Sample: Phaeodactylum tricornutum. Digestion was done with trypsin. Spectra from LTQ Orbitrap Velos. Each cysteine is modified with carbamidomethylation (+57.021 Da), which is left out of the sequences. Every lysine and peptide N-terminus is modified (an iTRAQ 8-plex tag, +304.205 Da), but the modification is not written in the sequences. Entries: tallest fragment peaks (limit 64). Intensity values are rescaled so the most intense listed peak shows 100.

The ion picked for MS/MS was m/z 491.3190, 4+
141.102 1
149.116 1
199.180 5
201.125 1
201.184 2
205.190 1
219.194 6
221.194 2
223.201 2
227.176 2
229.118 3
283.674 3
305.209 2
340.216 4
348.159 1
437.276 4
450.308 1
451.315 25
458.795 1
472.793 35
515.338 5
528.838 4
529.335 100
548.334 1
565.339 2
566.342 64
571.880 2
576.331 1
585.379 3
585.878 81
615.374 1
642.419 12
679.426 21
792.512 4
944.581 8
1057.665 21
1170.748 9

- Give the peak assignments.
  int LL-CO (199.180), int LL (227.176), int EV (229.118), y2++ (283.674), cleaved tag (305.209), y3++ (340.216), b5++ (437.276), y1 (451.315), b6++ (472.793), b7++ (529.335), y2-H2O (548.334), y2 (566.342), y8-H2O++ (571.880), b8++ (585.878), b9++ (642.419), y3 (679.426), y4 (792.512), b6 (944.581), b7 (1057.665), b8 (1170.748)

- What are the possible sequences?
  IREVAALLLIDK
Probability: 0.99